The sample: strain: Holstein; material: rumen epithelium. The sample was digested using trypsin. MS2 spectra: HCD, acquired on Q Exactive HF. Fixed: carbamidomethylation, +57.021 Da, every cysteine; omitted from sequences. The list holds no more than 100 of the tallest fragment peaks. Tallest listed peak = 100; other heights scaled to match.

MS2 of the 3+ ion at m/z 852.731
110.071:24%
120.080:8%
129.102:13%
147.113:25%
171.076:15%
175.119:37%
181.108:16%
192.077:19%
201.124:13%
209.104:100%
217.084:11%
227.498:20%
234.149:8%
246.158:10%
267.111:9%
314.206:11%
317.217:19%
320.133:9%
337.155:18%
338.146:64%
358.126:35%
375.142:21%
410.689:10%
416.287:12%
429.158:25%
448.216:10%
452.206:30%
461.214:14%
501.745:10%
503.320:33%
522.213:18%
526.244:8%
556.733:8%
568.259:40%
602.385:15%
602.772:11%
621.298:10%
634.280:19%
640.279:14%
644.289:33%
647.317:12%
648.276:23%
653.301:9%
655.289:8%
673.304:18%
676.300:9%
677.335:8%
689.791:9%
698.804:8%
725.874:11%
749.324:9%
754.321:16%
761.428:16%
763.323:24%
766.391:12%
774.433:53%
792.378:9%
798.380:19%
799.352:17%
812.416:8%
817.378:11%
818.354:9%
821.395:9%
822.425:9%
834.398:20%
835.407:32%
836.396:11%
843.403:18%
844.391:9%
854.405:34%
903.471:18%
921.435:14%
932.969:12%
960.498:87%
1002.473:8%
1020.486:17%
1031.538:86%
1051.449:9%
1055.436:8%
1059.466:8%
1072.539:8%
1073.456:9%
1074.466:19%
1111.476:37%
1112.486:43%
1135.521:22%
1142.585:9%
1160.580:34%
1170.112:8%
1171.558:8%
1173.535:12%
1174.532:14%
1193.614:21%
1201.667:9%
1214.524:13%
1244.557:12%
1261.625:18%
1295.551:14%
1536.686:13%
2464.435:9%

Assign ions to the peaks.
209.10	b2+
960.50	y10+
1031.54	y11+
338.15	b3+
774.43	y8+
568.26	b10++
1111.48	b21-H2O++
1160.58	y12+
503.32	y5+
452.21	b8-H2O++
147.11	y1+
110.07	immonium H
763.32	b13++
648.28	b11++
1135.52	b10+
317.22	y3+
337.16	b6++
1261.63	y13+
673.30	b6+
903.47	y9+
1020.49	b9+
181.11	a2+
754.32	b13-H2O++
602.39	y6+
461.21	b8++
1174.53	y22++
1295.55	b11+
1536.69	y15+
201.12	internal TV
129.10	y1-H2O+
416.29	y4+
501.75	b9-H2O++
410.69	b7++
1142.59	y12-H2O+
267.11	internal HE
320.13	b3-H2O+
818.35	b15-H2O++
689.79	b12-H2O++
1002.47	b9-H2O+
698.80	b12++
120.08	immonium F
655.29	b6-H2O+

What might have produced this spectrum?
AHEPTHFTVDCTEAGEGDVSVGIK
Posterior probability: 99%
Other possibilities: nothing close